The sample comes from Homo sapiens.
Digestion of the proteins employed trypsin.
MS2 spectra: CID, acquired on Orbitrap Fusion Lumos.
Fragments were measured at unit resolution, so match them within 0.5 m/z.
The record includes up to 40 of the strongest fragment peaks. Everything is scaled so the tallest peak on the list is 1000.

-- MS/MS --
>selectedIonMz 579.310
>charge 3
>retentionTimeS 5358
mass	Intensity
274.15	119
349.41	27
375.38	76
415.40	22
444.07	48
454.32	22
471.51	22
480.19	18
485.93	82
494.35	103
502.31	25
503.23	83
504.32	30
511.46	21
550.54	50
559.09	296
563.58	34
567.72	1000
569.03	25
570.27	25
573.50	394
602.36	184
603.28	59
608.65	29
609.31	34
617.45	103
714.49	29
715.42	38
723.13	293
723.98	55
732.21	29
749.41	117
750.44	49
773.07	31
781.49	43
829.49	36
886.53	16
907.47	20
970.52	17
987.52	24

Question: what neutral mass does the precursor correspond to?
1734.908 Da, where the mass equals 3 times (m/z − 1.00728).

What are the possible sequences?
(tmt)-DLGSLNGTFVNDVR
Conf.: firm
Could also be: none in contention

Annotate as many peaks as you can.
y10++ or b9++ (567.72), parent-H2O+++ (573.50), b9-H2O++ or y10-H2O++ (559.09), b12-H2O++ (723.13), y5 or b4 (602.36), y2 (274.15), y6 (749.41), b10++ (617.45), b8++ (494.35), y4 (503.23), y6++ (375.38), y6 isotope (750.44), b13++ (781.49), b5 (715.42), b6 (829.49), y4 isotope (504.32), y9-H2O++ (502.31), b8 (987.52), y8++ (454.32), y9++ (511.46), y8 (907.47), b8-NH3 (970.52), b7 (886.53)

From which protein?
Centrosomal protein of 170 kDa (CEP170, Q5SW79), residues 59 to 72.

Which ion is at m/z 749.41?
The signal at m/z 749.41 is annotated y6: the last 6 residues (FVNDVR), charge 1+.